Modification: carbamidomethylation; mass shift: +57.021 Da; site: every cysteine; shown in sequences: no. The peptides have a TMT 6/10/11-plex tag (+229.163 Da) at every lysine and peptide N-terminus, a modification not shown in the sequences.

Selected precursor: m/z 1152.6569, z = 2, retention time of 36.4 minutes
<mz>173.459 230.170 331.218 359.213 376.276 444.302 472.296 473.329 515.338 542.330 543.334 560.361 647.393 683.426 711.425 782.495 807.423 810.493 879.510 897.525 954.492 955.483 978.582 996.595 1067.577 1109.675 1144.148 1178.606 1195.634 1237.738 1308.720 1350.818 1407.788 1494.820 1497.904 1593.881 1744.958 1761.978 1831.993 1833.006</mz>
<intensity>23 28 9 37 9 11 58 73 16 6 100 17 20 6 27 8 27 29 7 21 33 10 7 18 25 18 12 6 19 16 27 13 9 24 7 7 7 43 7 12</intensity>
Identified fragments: 376.276 -> y1+ +K, 473.329 -> y2+ +P, 560.361 -> y3+ +S, 647.393 -> y4+ +S, 807.423 -> y5+ +C, 954.492 -> y6+ +F, 1067.577 -> y7+ +L, 1195.634 -> y8+ +Q, 1308.720 -> y9+ +L, 1407.788 -> y10+ +V, 1494.820 -> y11+ +S, 1593.881 -> y12+ +V, 1761.978 -> y14+ +PA, 1833.006 -> y15+ +A, 359.213 -> b1+ +E, 472.296 -> b2+ +L, 543.334 -> b3+ +A, 711.425 -> b5+ +PA, 810.493 -> b6+ +V, 897.525 -> b7+ +S, 996.595 -> b8+ +V, 1109.675 -> b9+ +L, 1237.738 -> b10+ +Q, 1350.818 -> b11+ +L, 1744.958 -> b14+ +FCS, 1831.993 -> b15+ +S, 1178.606 -> y8-NH3+, 879.510 -> b7-H2O+, 978.582 -> b8-H2O+, 331.218 -> a1+, 444.302 -> a2+, 515.338 -> a3+, 683.426 -> a5+, 782.495 -> a6+, 1144.148 -> parent-NH3++, 230.170 -> cleaved tag
Sequences that fit:
1. ELAPAVSVLQLFCSSPK	99%
Formula: C99[13C]8H176N22[15N]2O29S | Cleavages seen: 15 of 16 | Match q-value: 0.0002 | Observed mass: 2303.299 Da | Residues whose order the peaks leave open: P4-A5

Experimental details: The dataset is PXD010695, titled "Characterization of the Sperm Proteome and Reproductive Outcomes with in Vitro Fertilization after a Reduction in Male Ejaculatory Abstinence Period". The sample is from Homo sapiens. enzyme=trypsin. Precursors were fragmented using HCD; instrument: Orbitrap Fusion.